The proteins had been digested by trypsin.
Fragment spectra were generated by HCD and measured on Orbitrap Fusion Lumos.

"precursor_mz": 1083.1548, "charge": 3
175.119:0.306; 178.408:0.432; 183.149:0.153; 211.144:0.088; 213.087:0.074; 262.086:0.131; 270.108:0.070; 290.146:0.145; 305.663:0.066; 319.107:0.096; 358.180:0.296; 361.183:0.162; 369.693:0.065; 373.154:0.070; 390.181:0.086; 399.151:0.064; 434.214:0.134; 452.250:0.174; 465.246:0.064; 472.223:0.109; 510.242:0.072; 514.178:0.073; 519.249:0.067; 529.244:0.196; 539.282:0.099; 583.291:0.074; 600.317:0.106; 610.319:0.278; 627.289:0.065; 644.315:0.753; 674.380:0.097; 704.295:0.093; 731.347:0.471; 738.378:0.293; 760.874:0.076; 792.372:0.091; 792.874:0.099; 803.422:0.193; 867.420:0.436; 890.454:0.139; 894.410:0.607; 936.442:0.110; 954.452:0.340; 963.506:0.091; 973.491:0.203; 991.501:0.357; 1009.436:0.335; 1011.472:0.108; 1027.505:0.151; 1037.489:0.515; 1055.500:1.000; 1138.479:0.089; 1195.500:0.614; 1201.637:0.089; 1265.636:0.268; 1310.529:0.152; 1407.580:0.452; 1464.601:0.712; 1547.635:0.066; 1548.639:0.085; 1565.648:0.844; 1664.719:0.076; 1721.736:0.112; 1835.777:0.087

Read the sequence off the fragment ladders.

Precursor m/z = 1083.1548, charge = 3+, neutral mass = 3246.443 Da.

y series, read from the C-terminus, starting from water plus a proton (19.018):
y1 175.119: +156.101 = R
y2 290.146: +115.027 = D
y3 361.183: +71.037 = A
y5 644.315: +283.132 = a gap, perhaps P + W
y6 731.347: +87.032 = S
y7 894.410: +163.063 = Y
y8 1009.436: +115.026 = D
y9 1138.479: +129.043 = E
y10 1195.500: +57.021 = G
y11 1310.529: +115.029 = D
y12 1407.580: +97.051 = P
y13 1464.601: +57.021 = G
y14 1565.648: +101.047 = T
y15 1664.719: +99.071 = V
y16 1721.736: +57.017 = G
y17 1835.777: +114.041 = N
What remains between the final y ion and the whole peptide (MH+)? 1411.67 = a gap of unknown composition

Series: b; read from: N-terminus; start: a proton (1.007):
b1 452.250: +451.243 = M(+15.99) with the terminal +304.21
b2 539.282: +87.032 = S
b3 610.319: +71.037 = A
b4 738.378: +128.059 = Q
b5 867.420: +129.042 = E
b6 954.452: +87.032 = S
b7 1055.500: +101.048 = T
b9 1265.636: +210.136 = a gap, perhaps L/I + P

b 1265.636 plus y 1835.777 differs from the neutral mass plus two protons by 147.04 = M(+15.99)

Reading, N- to C-terminus: (+304.21)-M(+15.99)SAQEST<210.136>M(+15.99)NGVTGPDGEDYS<283.132>ADR (unresolved stretches are given as masses).

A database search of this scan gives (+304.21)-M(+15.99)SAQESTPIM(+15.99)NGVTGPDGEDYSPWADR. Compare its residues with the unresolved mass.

PI accounts for the 210.136 gap (calc. 210.137).
PW accounts for the 283.132 gap (calc. 283.132).
Total: 3246.441 Da calculated, 3246.443 Da from the precursor.

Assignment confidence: 0.99
Fragment annotation: b(7) 1055.500, y(14) 1565.648, y(5) 644.315, y(13) 1464.601, y(10) 1195.500, y(7) 894.410, b(7)-H2O 1037.489, y(6) 731.347, y(12) 1407.580, b(5) 867.420, b(7)-CH4SO 991.501, b(6) 954.452, y(8) 1009.436, y(1) 175.119, int. PIM(+15.99) 358.180, b(4) 738.378, b(3) 610.319, b(9) 1265.636, int. PIM(+15.99)NG 529.244, b(5)-CH4SO 803.422, b(1) 452.250, y(3) 361.183, int. PI-CO 183.149, y(11) 1310.529, a(7) 1027.505, y(2) 290.146, b(6)-CH4SO 890.454, int. M(+15.99)N 262.086, y(16) 1721.736, b(6)-H2O 936.442, int. PIM(+15.99)N 472.223, b(2) 539.282, b(4)-CH4SO 674.380, int. M(+15.99)NG 319.107, y(12)++ 704.295, b(9)-CH4SO 1201.637, y(9) 1138.479, int. PI 211.144, y(17) 1835.777, y(14)-H2O isotope 1548.639, y(15) 1664.719, int. PD 213.087, int. PDGED 514.178, int. GPD 270.108, y(14)-H2O 1547.635, y(5)-NH3 627.289, int. PDGE 399.151